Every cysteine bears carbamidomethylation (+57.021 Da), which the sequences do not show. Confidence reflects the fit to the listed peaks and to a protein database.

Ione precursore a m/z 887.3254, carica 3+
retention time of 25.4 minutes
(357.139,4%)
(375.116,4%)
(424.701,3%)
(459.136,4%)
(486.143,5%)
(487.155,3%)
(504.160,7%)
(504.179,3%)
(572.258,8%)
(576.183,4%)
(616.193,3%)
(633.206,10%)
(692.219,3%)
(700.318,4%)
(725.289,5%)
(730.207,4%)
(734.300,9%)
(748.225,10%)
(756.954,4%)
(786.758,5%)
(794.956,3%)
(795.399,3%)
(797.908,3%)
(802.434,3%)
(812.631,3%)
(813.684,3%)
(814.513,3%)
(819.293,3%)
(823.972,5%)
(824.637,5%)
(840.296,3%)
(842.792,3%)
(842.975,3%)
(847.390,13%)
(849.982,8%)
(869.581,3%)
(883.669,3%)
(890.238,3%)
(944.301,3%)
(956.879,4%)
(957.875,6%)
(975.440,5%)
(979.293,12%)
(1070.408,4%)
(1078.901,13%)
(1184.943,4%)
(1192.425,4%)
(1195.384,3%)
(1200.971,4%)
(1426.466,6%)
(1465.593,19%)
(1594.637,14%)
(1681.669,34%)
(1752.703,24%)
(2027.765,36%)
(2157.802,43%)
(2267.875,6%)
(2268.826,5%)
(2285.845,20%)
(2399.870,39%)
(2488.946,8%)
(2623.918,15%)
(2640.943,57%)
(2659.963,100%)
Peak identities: 572.258 is y5, 700.318 is y6 +Q, 847.390 is y7 +F, 975.440 is y8 +Q, 1465.593 is y12, 1594.637 is y13 +E, 1681.669 is y14 +S, 1752.703 is y15 +A, 956.879 is y16++ +C, 2027.765 is y17 +D, 1078.901 is y18++ +E, 2285.845 is y19 +E, 375.116 is b4, 504.160 is b5 +E, 633.206 is b6 +E, 748.225 is b7 +D, 979.293 is b9 +CA, 1195.384 is b11 +SE, 2268.826 is y19-NH3, 1192.425 is y20-NH3++, 486.143 is b5-H2O, 730.207 is b7-H2O, 890.238 is b8-H2O, 2659.963 is precursor
Candidate: DGSDEEDCASECNTDQFQCAHGK
Certainty: confident, 99%
Mods: only the fixed ones | Elemental formula: C101H150N32O47S3 | Error: +1.9 ppm | Share of listed intensity explained: 54% | Bond coverage: 12 of 22 | Protein: Very low-density lipoprotein receptor-like (lrp13, A0A8C9ZWA4) | Position in protein: 58-80 | Residues whose order the peaks leave open: D1-D4, C12-D15, C19-K23

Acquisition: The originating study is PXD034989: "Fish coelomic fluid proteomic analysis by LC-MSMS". Proteolytic enzyme: trypsin. Instrument = timsTOF Pro.